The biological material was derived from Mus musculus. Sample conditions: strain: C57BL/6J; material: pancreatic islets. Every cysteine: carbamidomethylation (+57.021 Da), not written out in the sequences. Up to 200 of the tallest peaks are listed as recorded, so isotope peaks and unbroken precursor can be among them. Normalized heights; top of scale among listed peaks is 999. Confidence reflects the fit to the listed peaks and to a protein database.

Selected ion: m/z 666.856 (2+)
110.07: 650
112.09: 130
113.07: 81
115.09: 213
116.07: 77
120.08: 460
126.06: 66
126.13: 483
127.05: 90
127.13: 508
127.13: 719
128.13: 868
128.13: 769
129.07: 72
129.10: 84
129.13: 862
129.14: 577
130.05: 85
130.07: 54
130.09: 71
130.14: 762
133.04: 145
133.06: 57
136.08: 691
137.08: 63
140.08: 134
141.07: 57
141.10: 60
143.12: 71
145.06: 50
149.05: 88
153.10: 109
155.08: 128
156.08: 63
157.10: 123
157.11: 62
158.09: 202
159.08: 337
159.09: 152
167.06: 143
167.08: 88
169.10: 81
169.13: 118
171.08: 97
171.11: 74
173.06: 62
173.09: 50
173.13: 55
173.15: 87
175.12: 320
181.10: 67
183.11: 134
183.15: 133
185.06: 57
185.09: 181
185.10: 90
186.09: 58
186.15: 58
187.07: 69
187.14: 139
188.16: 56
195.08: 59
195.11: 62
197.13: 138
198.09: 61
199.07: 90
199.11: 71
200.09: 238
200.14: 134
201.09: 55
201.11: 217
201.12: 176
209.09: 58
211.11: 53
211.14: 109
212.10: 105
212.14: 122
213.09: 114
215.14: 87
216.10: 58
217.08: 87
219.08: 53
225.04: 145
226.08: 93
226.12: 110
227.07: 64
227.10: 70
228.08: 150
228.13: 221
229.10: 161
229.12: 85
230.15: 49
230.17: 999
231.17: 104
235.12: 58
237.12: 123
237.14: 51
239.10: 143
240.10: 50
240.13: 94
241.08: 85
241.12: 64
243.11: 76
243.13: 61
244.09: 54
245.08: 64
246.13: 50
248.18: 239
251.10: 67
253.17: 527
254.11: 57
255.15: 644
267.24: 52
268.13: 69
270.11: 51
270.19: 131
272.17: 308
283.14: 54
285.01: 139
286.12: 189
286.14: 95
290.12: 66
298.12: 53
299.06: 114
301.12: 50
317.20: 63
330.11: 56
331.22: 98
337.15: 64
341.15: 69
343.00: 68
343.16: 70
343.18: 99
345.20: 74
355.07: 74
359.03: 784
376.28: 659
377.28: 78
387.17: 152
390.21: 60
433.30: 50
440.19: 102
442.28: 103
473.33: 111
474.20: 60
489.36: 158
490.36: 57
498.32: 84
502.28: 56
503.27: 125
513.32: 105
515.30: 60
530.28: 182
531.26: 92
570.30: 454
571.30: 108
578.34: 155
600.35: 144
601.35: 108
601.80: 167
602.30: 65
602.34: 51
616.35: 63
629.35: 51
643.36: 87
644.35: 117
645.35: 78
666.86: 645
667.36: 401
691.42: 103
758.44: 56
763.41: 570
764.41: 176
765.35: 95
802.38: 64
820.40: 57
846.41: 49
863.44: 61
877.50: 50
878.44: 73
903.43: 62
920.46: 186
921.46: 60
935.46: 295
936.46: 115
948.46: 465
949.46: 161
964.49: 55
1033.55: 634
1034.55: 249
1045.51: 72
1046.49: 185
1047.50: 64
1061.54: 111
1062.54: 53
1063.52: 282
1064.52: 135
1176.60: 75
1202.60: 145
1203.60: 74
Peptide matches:
- IRQGN[+0.9840]YSAGLPR, near certain, 98%
Modified residues: deamidation on N5; Calculated mass: 1331.6946 Da; Explained intensity: 30%
Fragment annotation:
136.08	imm. Y
666.86	precursor^2
255.15	y2-17
1033.55	a10
763.41	y7
253.17	b2-17
948.46	b9
570.30	b5
667.36	precursor^2 isotope
175.12	y1
272.17	y2
935.46	y9
1063.52	y10
1034.55	a10 isotope
158.09	y1-17
920.46	a9
1046.49	y10-17
764.41	y7 isotope
601.80	y11-17^2
949.46	b9 isotope
1202.60	y11-17
600.35	y6
1064.52	y10 isotope
270.19	b2
112.09	imm. R-17
936.46	y9 isotope
1061.54	b10
571.30	b5 isotope
601.35	y6 isotope
513.32	y5
442.28	y4
1203.60	y11-17 isotope
878.44	y8
1045.51	y10-18
602.30	y11-17^2 isotope
802.38	b7-18
1047.50	y10-17 isotope
137.08	imm. Y isotope
157.11	y1-18
198.09	internal SAG-18
921.46	a9 isotope
216.10	internal SAG
820.40	b7
1062.54	b10 isotope
301.12	internal QGN[+0.9840]